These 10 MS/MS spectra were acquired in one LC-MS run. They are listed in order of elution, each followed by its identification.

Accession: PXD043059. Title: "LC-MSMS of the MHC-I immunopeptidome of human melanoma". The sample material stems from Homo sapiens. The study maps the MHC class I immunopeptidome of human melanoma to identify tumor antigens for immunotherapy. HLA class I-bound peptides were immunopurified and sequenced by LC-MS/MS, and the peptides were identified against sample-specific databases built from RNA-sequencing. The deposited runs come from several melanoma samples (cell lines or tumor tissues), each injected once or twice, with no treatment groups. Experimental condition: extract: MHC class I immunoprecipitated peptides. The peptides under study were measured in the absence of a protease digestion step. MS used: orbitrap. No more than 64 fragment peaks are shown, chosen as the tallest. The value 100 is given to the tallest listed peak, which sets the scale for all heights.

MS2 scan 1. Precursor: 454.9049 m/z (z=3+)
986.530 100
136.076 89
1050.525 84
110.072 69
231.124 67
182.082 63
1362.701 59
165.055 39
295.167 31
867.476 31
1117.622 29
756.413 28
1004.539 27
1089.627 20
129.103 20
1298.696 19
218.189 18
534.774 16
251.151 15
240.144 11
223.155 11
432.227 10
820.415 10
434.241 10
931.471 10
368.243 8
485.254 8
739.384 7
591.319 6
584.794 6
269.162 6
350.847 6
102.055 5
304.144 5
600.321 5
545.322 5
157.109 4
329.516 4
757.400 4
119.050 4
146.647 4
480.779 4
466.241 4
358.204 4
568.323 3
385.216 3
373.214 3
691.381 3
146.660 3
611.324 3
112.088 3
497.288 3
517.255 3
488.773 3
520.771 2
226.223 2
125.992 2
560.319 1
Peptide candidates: {"RM(+15.99)KENQKHIY": "99%"}
Share of listed intensity explained: 52%
Taxon: Homo sapiens
Order taken from the database: R1-M2, K3-Q6
Peak labels:
986.530 100 [unassigned]
136.076 89 [Imm-Y]
1050.525 84 [b8-H2O]
110.072 69 [Imm-H]
231.124 67 [unassigned]
182.082 63 [y1]
1362.701 59 [precursor]
165.055 39 [unassigned]
295.167 31 [y2]
867.476 31 [unassigned]
1117.622 29 [b9-CH4SO]
756.413 28 [unassigned]
1004.539 27 [b8-CH4SO]
1089.627 20 [unassigned]
129.103 20 [unassigned]
1298.696 19 [unassigned]
218.189 18 [unassigned]
534.774 16 [b8^2]
251.151 15 [unassigned]
240.144 11 [unassigned]
223.155 11 [unassigned]
432.227 10 [y3]
820.415 10 [unassigned]
434.241 10 [unassigned]
931.471 10 [b7]
368.243 8 [b3-CH4SO]
485.254 8 [unassigned]
739.384 7 [b6-CH4SO]
591.319 6 [b9^2]
584.794 6 [unassigned]
269.162 6 [unassigned]
350.847 6 [unassigned]
102.055 5 [Imm-E]
304.144 5 [b2]
600.321 5 [unassigned]
545.322 5 [unassigned]
157.109 4 [unassigned]
329.516 4 [unassigned]
757.400 4 [unassigned]
119.050 4 [unassigned]
146.647 4 [unassigned]
480.779 4 [unassigned]
466.241 4 [b7^2]
358.204 4 [unassigned]
568.323 3 [unassigned]
385.216 3 [unassigned]
373.214 3 [unassigned]
691.381 3 [unassigned]
146.660 3 [unassigned]
611.324 3 [b5-CH4SO]
112.088 3 [Imm-R-NH3]
497.288 3 [b4-CH4SO]
517.255 3 [unassigned]
488.773 3 [unassigned]
520.771 2 [unassigned]
226.223 2 [unassigned]
125.992 2 [unassigned]
560.319 1 [y4]

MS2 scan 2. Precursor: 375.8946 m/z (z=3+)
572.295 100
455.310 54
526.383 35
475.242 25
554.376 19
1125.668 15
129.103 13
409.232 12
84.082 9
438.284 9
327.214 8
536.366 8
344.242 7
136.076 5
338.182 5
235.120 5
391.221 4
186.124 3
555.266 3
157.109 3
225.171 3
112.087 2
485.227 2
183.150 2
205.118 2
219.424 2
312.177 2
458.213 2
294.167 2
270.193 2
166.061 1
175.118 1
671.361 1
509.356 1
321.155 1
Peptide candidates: {"RLGKVPHRY": "99%"}
Share of listed intensity explained: 86%
Taxon: Homo sapiens
Order taken from the database: R1-L2, R8-Y9
Peak labels:
572.295 100 [y4]
455.310 54 [b4]
526.383 35 [a5]
475.242 25 [y3]
554.376 19 [b5]
1125.668 15 [precursor]
129.103 13 [unassigned]
409.232 12 [unassigned]
84.082 9 [Imm-K-NH3]
438.284 9 [b4-NH3]
327.214 8 [b3]
536.366 8 [b5-H2O]
344.242 7 [unassigned]
136.076 5 [Imm-Y]
338.182 5 [y2]
235.120 5 [int. PH]
391.221 4 [int. PHR]
186.124 3 [int. GK]
555.266 3 [y4-NH3]
157.109 3 [unassigned]
225.171 3 [unassigned]
112.087 2 [Imm-R-NH3]
485.227 2 [unassigned]
183.150 2 [unassigned]
205.118 2 [unassigned]
219.424 2 [unassigned]
312.177 2 [unassigned]
458.213 2 [y3-NH3]
294.167 2 [int. HR]
270.193 2 [b2]
166.061 1 [unassigned]
175.118 1 [unassigned]
671.361 1 [y5]
509.356 1 [unassigned]
321.155 1 [y2-NH3]

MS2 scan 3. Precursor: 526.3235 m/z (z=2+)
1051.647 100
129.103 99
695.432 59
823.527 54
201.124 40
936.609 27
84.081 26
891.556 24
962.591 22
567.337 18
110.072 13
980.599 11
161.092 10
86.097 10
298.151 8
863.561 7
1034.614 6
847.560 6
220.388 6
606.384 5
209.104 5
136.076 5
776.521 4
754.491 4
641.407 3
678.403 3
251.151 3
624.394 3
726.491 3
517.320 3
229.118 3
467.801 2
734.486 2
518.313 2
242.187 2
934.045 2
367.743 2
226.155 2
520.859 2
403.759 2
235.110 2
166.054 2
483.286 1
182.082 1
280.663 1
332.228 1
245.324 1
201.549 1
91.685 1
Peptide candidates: {"DLKKRLHAA": "99%"}
Share of listed intensity explained: 56%
Taxon: Homo sapiens
Order taken from the database: none
Peak labels:
1051.647 100 [unassigned]
129.103 99 [unassigned]
695.432 59 [y6]
823.527 54 [y7]
201.124 40 [a2]
936.609 27 [y8]
84.081 26 [Imm-K-NH3]
891.556 24 [b7]
962.591 22 [b8]
567.337 18 [y5]
110.072 13 [Imm-H]
980.599 11 [unassigned]
161.092 10 [y2]
86.097 10 [Imm-L/I]
298.151 8 [y3]
863.561 7 [a7]
1034.614 6 [unassigned]
847.560 6 [unassigned]
220.388 6 [unassigned]
606.384 5 [unassigned]
209.104 5 [int. HA]
136.076 5 [unassigned]
776.521 4 [unassigned]
754.491 4 [b6]
641.407 3 [b5]
678.403 3 [y6-NH3]
251.151 3 [int. LH]
624.394 3 [unassigned]
726.491 3 [unassigned]
517.320 3 [precursor-H2O^2]
229.118 3 [b2]
467.801 2 [unassigned]
734.486 2 [unassigned]
518.313 2 [unassigned]
242.187 2 [int. LK]
934.045 2 [unassigned]
367.743 2 [unassigned]
226.155 2 [unassigned]
520.859 2 [unassigned]
403.759 2 [y7-NH3^2]
235.110 2 [unassigned]
166.054 2 [unassigned]
483.286 1 [unassigned]
182.082 1 [unassigned]
280.663 1 [unassigned]
332.228 1 [unassigned]
245.324 1 [unassigned]
201.549 1 [unassigned]
91.685 1 [unassigned]

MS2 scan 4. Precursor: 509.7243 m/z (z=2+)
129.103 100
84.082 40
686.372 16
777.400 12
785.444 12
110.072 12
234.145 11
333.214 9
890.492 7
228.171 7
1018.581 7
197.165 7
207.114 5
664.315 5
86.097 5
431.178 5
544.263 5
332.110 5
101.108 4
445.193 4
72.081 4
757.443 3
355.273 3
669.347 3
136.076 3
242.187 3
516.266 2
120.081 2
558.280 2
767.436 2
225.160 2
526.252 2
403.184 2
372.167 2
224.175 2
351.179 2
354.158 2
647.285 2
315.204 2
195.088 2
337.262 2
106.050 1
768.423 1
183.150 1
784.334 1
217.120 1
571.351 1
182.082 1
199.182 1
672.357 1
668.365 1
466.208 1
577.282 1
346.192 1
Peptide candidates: {"SFHGVGHDY": "90%"}
Share of listed intensity explained: 10%
Taxon: Homo sapiens
Order taken from the database: G4-D8
Peak labels:
129.103 100 [unassigned]
84.082 40 [unassigned]
686.372 16 [unassigned]
777.400 12 [unassigned]
785.444 12 [unassigned]
110.072 12 [Imm-H]
234.145 11 [unassigned]
333.214 9 [unassigned]
890.492 7 [unassigned]
228.171 7 [unassigned]
1018.581 7 [unassigned]
197.165 7 [unassigned]
207.114 5 [a2]
664.315 5 [unassigned]
86.097 5 [unassigned]
431.178 5 [unassigned]
544.263 5 [unassigned]
332.110 5 [unassigned]
101.108 4 [unassigned]
445.193 4 [unassigned]
72.081 4 [Imm-V]
757.443 3 [unassigned]
355.273 3 [unassigned]
669.347 3 [unassigned]
136.076 3 [Imm-Y]
242.187 3 [unassigned]
516.266 2 [unassigned]
120.081 2 [Imm-F]
558.280 2 [unassigned]
767.436 2 [unassigned]
225.160 2 [unassigned]
526.252 2 [unassigned]
403.184 2 [unassigned]
372.167 2 [b3]
224.175 2 [unassigned]
351.179 2 [unassigned]
354.158 2 [b3-H2O]
647.285 2 [y6]
315.204 2 [unassigned]
195.088 2 [unassigned]
337.262 2 [unassigned]
106.050 1 [unassigned]
768.423 1 [unassigned]
183.150 1 [unassigned]
784.334 1 [y7]
217.120 1 [unassigned]
571.351 1 [unassigned]
182.082 1 [y1]
199.182 1 [unassigned]
672.357 1 [unassigned]
668.365 1 [unassigned]
466.208 1 [y8^2]
577.282 1 [unassigned]
346.192 1 [unassigned]
Probable co-eluting peptide: KLLSEDVKS (2+, m/z 509.79): y1 106.050; y2 234.145; b2 242.187; y3 333.214; b3 355.273; b5 571.351; y5 577.282; y6 664.315; b6 686.372; y7 777.400; b7 785.444; y8 890.492

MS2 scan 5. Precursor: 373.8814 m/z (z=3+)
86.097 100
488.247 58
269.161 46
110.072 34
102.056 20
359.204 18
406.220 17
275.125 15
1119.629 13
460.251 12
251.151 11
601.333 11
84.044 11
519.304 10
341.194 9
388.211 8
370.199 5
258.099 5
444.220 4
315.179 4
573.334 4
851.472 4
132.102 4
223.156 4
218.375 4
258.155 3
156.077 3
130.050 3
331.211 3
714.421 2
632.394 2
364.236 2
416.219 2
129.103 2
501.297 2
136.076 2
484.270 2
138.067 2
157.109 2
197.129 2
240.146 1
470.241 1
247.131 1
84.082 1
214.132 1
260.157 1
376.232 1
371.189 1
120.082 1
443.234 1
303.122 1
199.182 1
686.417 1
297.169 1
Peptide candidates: {"RTTEILHHL": "99%"}
Share of listed intensity explained: 89%
Taxon: Homo sapiens
Order taken from the database: R1-T2
Peak labels:
86.097 100 [Imm-L/I]
488.247 58 [b4]
269.161 46 [y2]
110.072 34 [Imm-H]
102.056 20 [Imm-E]
359.204 18 [b3]
406.220 17 [y3]
275.125 15 [int. HH]
1119.629 13 [precursor]
460.251 12 [a4]
251.151 11 [y2-H2O]
601.333 11 [b5]
84.044 11 [Imm-E-H2O]
519.304 10 [y4]
341.194 9 [b3-H2O]
388.211 8 [y3-H2O]
370.199 5 [unassigned]
258.099 5 [unassigned]
444.220 4 [unassigned]
315.179 4 [unassigned]
573.334 4 [a5]
851.472 4 [b7]
132.102 4 [y1]
223.156 4 [unassigned]
218.375 4 [unassigned]
258.155 3 [b2]
156.077 3 [unassigned]
130.050 3 [unassigned]
331.211 3 [a3]
714.421 2 [b6]
632.394 2 [y5]
364.236 2 [int. ILH]
416.219 2 [unassigned]
129.103 2 [unassigned]
501.297 2 [y4-H2O]
136.076 2 [unassigned]
484.270 2 [unassigned]
138.067 2 [unassigned]
157.109 2 [unassigned]
197.129 2 [unassigned]
240.146 1 [b2-H2O]
470.241 1 [b4-H2O]
247.131 1 [int. HH-CO]
84.082 1 [unassigned]
214.132 1 [unassigned]
260.157 1 [y4^2]
376.232 1 [unassigned]
371.189 1 [unassigned]
120.082 1 [unassigned]
443.234 1 [unassigned]
303.122 1 [unassigned]
199.182 1 [unassigned]
686.417 1 [a6]
297.169 1 [unassigned]

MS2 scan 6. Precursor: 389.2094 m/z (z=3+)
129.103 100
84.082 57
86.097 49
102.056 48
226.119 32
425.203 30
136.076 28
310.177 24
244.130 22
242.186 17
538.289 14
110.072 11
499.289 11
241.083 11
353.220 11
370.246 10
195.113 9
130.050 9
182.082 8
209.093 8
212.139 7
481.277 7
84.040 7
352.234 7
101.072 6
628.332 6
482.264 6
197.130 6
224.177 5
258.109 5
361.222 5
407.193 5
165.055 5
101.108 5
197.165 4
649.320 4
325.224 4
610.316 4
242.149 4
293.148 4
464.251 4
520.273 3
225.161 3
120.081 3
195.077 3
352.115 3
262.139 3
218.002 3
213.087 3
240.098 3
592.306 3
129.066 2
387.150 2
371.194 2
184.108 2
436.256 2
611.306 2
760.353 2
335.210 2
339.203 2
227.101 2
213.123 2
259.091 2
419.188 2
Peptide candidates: {"KLQEELDKY": "99%"}
Share of listed intensity explained: 56%
Taxon: Homo sapiens
Order taken from the database: K1-L2
Peak labels:
129.103 100 [unassigned]
84.082 57 [Imm-K-NH3]
86.097 49 [Imm-L/I]
102.056 48 [Imm-E]
226.119 32 [unassigned]
425.203 30 [y3]
136.076 28 [Imm-Y]
310.177 24 [y2]
244.130 22 [unassigned]
242.186 17 [b2]
538.289 14 [y4]
110.072 11 [unassigned]
499.289 11 [b4]
241.083 11 [unassigned]
353.220 11 [b3-NH3]
370.246 10 [b3]
195.113 9 [unassigned]
130.050 9 [unassigned]
182.082 8 [y1]
209.093 8 [unassigned]
212.139 7 [unassigned]
481.277 7 [b4-H2O]
84.040 7 [unassigned]
352.234 7 [b3-H2O]
101.072 6 [Imm-Q]
628.332 6 [b5]
482.264 6 [b4-NH3]
197.130 6 [unassigned]
224.177 5 [b2-H2O]
258.109 5 [unassigned]
361.222 5 [unassigned]
407.193 5 [y3-H2O]
165.055 5 [unassigned]
101.108 5 [a1]
197.165 4 [unassigned]
649.320 4 [y5-H2O]
325.224 4 [unassigned]
610.316 4 [b5-H2O]
242.149 4 [unassigned]
293.148 4 [y2-NH3]
464.251 4 [unassigned]
520.273 3 [y4-H2O]
225.161 3 [b2-NH3]
120.081 3 [unassigned]
195.077 3 [unassigned]
352.115 3 [unassigned]
262.139 3 [unassigned]
218.002 3 [unassigned]
213.087 3 [unassigned]
240.098 3 [unassigned]
592.306 3 [unassigned]
129.066 2 [unassigned]
387.150 2 [int. QEE]
371.194 2 [int. LQE]
184.108 2 [unassigned]
436.256 2 [unassigned]
611.306 2 [b5-NH3]
760.353 2 [unassigned]
335.210 2 [unassigned]
339.203 2 [unassigned]
227.101 2 [unassigned]
213.123 2 [unassigned]
259.091 2 [unassigned]
419.188 2 [unassigned]

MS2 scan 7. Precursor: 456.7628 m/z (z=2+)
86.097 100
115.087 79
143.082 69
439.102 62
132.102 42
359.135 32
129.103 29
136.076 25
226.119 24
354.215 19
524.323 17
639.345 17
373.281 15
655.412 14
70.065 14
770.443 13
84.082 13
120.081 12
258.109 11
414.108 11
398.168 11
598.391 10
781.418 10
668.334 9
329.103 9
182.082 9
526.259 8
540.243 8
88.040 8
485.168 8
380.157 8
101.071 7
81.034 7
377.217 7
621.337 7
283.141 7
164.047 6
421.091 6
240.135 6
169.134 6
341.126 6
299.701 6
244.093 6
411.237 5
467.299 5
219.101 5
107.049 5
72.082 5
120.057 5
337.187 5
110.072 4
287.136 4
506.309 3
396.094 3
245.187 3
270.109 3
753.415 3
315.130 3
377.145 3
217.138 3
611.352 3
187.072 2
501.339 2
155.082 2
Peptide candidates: {"AADGPQKLL": "99%"}
Share of listed intensity explained: 62%
Taxon: Homo sapiens
Order taken from the database: none
Peak labels:
86.097 100 [Imm-L/I]
115.087 79 [a2]
143.082 69 [b2]
439.102 62 [unassigned]
132.102 42 [y1]
359.135 32 [unassigned]
129.103 29 [unassigned]
136.076 25 [unassigned]
226.119 24 [int. PQ]
354.215 19 [int. PQK]
524.323 17 [unassigned]
639.345 17 [unassigned]
373.281 15 [y3]
655.412 14 [y6]
70.065 14 [Imm-P]
770.443 13 [y7]
84.082 13 [Imm-K-NH3]
120.081 12 [unassigned]
258.109 11 [b3]
414.108 11 [unassigned]
398.168 11 [int. DGPQ]
598.391 10 [y5]
781.418 10 [b8]
668.334 9 [b7]
329.103 9 [unassigned]
182.082 9 [unassigned]
526.259 8 [unassigned]
540.243 8 [b6]
88.040 8 [Imm-D]
485.168 8 [unassigned]
380.157 8 [unassigned]
101.071 7 [Imm-Q]
81.034 7 [unassigned]
377.217 7 [y7-NH3^2]
621.337 7 [unassigned]
283.141 7 [int. GPQ]
164.047 6 [unassigned]
421.091 6 [unassigned]
240.135 6 [unassigned]
169.134 6 [unassigned]
341.126 6 [unassigned]
299.701 6 [y5^2]
244.093 6 [int. ADG]
411.237 5 [int. GPQK]
467.299 5 [int. PQKL]
219.101 5 [unassigned]
107.049 5 [unassigned]
72.082 5 [unassigned]
120.057 5 [unassigned]
337.187 5 [unassigned]
110.072 4 [unassigned]
287.136 4 [a4]
506.309 3 [unassigned]
396.094 3 [unassigned]
245.187 3 [y2]
270.109 3 [int. DGP]
753.415 3 [y7-NH3]
315.130 3 [b4]
377.145 3 [unassigned]
217.138 3 [unassigned]
611.352 3 [unassigned]
187.072 2 [int. AD]
501.339 2 [y4]
155.082 2 [int. GP]

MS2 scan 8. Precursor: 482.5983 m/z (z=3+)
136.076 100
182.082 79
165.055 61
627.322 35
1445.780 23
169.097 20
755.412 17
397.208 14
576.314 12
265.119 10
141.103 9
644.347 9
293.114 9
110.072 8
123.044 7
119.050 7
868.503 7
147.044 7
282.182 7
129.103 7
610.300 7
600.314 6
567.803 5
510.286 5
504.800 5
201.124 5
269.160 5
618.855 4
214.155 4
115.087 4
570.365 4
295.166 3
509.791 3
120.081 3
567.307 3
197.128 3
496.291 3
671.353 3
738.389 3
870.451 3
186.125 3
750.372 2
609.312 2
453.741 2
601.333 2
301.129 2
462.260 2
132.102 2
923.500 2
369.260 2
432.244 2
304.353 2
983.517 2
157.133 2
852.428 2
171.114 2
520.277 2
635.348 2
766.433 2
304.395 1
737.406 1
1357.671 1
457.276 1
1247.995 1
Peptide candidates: {"QIRGGDKPALDLY": "90%"}
Share of listed intensity explained: 63%
Taxon: Homo sapiens
Order taken from the database: Q1-D6, P8-A9, L10-D11
Peak labels:
136.076 100 [Imm-Y]
182.082 79 [y1]
165.055 61 [unassigned]
627.322 35 [b6]
1445.780 23 [precursor]
169.097 20 [int. PA]
755.412 17 [b7]
397.208 14 [int. PALD]
576.314 12 [b11^2]
265.119 10 [unassigned]
141.103 9 [int. PA-CO]
644.347 9 [unassigned]
293.114 9 [unassigned]
110.072 8 [unassigned]
123.044 7 [unassigned]
119.050 7 [unassigned]
868.503 7 [unassigned]
147.044 7 [unassigned]
282.182 7 [int. PAL]
129.103 7 [unassigned]
610.300 7 [b6-NH3]
600.314 6 [unassigned]
567.803 5 [b11-NH3^2]
510.286 5 [b10-NH3^2]
504.800 5 [unassigned]
201.124 5 [unassigned]
269.160 5 [unassigned]
618.855 4 [unassigned]
214.155 4 [a2]
115.087 4 [unassigned]
570.365 4 [unassigned]
295.166 3 [y2]
509.791 3 [b10-H2O^2]
120.081 3 [unassigned]
567.307 3 [b11-H2O^2]
197.128 3 [unassigned]
496.291 3 [unassigned]
671.353 3 [unassigned]
738.389 3 [b7-NH3]
870.451 3 [unassigned]
186.125 3 [unassigned]
750.372 2 [unassigned]
609.312 2 [b6-H2O]
453.741 2 [b9-NH3^2]
601.333 2 [unassigned]
301.129 2 [unassigned]
462.260 2 [b9^2]
132.102 2 [unassigned]
923.500 2 [b9]
369.260 2 [unassigned]
432.244 2 [unassigned]
304.353 2 [unassigned]
983.517 2 [unassigned]
157.133 2 [unassigned]
852.428 2 [unassigned]
171.114 2 [unassigned]
520.277 2 [unassigned]
635.348 2 [unassigned]
766.433 2 [unassigned]
304.395 1 [unassigned]
737.406 1 [b7-H2O]
1357.671 1 [unassigned]
457.276 1 [unassigned]
1247.995 1 [unassigned]

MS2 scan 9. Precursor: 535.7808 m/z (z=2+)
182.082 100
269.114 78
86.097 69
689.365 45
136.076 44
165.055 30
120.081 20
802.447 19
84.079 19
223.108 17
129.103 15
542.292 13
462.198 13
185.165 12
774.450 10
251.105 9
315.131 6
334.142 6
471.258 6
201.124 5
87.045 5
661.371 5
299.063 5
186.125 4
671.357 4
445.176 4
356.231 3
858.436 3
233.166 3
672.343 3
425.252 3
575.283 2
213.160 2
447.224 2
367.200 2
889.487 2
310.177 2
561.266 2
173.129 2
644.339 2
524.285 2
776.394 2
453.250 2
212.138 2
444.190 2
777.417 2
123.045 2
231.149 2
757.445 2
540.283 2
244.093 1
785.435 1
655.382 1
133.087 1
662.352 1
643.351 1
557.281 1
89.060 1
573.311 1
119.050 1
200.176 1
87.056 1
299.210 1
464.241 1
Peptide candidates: {"KVQDAFISY": "99%"}
Share of listed intensity explained: 75%
Order taken from the database: K1-Q3
Peak labels:
182.082 100 [y1]
269.114 78 [y2]
86.097 69 [Imm-L/I]
689.365 45 [b6]
136.076 44 [Imm-Y]
165.055 30 [unassigned]
120.081 20 [Imm-F]
802.447 19 [b7]
84.079 19 [unassigned]
223.108 17 [unassigned]
129.103 15 [unassigned]
542.292 13 [b5]
462.198 13 [int. QDAF]
185.165 12 [unassigned]
774.450 10 [a7]
251.105 9 [y2-H2O]
315.131 6 [int. QDA]
334.142 6 [int. DAF]
471.258 6 [b4]
201.124 5 [int. IS]
87.045 5 [unassigned]
661.371 5 [a6]
299.063 5 [unassigned]
186.125 4 [unassigned]
671.357 4 [b6-H2O]
445.176 4 [unassigned]
356.231 3 [b3]
858.436 3 [unassigned]
233.166 3 [unassigned]
672.343 3 [b6-NH3]
425.252 3 [unassigned]
575.283 2 [unassigned]
213.160 2 [unassigned]
447.224 2 [int. DAFI]
367.200 2 [unassigned]
889.487 2 [b8]
310.177 2 [unassigned]
561.266 2 [unassigned]
173.129 2 [int. IS-CO]
644.339 2 [unassigned]
524.285 2 [b5-H2O]
776.394 2 [unassigned]
453.250 2 [b4-H2O]
212.138 2 [unassigned]
444.190 2 [unassigned]
777.417 2 [unassigned]
123.045 2 [unassigned]
231.149 2 [unassigned]
757.445 2 [unassigned]
540.283 2 [unassigned]
244.093 1 [int. QD]
785.435 1 [unassigned]
655.382 1 [unassigned]
133.087 1 [unassigned]
662.352 1 [unassigned]
643.351 1 [unassigned]
557.281 1 [unassigned]
89.060 1 [unassigned]
573.311 1 [unassigned]
119.050 1 [unassigned]
200.176 1 [a2]
87.056 1 [unassigned]
299.210 1 [unassigned]
464.241 1 [unassigned]

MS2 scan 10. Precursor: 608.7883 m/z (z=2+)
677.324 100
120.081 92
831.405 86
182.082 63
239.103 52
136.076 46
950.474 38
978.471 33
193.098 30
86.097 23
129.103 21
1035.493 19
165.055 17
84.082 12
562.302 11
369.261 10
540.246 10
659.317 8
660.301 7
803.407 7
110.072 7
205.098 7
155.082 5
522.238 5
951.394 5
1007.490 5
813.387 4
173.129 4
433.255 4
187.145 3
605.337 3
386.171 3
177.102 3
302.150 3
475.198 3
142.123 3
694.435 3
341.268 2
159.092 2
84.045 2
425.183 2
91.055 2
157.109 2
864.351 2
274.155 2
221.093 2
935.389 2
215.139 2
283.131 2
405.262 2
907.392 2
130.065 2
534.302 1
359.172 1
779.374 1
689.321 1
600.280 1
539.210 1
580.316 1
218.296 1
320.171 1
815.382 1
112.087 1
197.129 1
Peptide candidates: {"RYIEDPGFGY": "99%"}
Share of listed intensity explained: 80%
Taxon: Homo sapiens
Order taken from the database: R1-Y2, P6-G7
Peak labels:
677.324 100 [b5]
120.081 92 [Imm-F]
831.405 86 [b7]
182.082 63 [y1]
239.103 52 [y2]
136.076 46 [Imm-Y]
950.474 38 [a8]
978.471 33 [b8]
193.098 30 [unassigned]
86.097 23 [Imm-L/I]
129.103 21 [unassigned]
1035.493 19 [b9]
165.055 17 [unassigned]
84.082 12 [unassigned]
562.302 11 [b4]
369.261 10 [unassigned]
540.246 10 [y5]
659.317 8 [b5-H2O]
660.301 7 [b5-NH3]
803.407 7 [a7]
110.072 7 [unassigned]
205.098 7 [int. GF]
155.082 5 [int. PG]
522.238 5 [unassigned]
951.394 5 [unassigned]
1007.490 5 [a9]
813.387 4 [b7-H2O]
173.129 4 [unassigned]
433.255 4 [b3]
187.145 3 [unassigned]
605.337 3 [unassigned]
386.171 3 [y3]
177.102 3 [int. GF-CO]
302.150 3 [int. PGF]
475.198 3 [unassigned]
142.123 3 [unassigned]
694.435 3 [unassigned]
341.268 2 [unassigned]
159.092 2 [unassigned]
84.045 2 [Imm-E-H2O]
425.183 2 [y4-H2O]
91.055 2 [unassigned]
157.109 2 [unassigned]
864.351 2 [unassigned]
274.155 2 [unassigned]
221.093 2 [y2-H2O]
935.389 2 [unassigned]
215.139 2 [unassigned]
283.131 2 [unassigned]
405.262 2 [a3]
907.392 2 [unassigned]
130.065 2 [unassigned]
534.302 1 [a4]
359.172 1 [int. PGFG]
779.374 1 [unassigned]
689.321 1 [unassigned]
600.280 1 [precursor-NH3^2]
539.210 1 [unassigned]
580.316 1 [unassigned]
218.296 1 [unassigned]
320.171 1 [b2]
815.382 1 [unassigned]
112.087 1 [Imm-R-NH3]
197.129 1 [unassigned]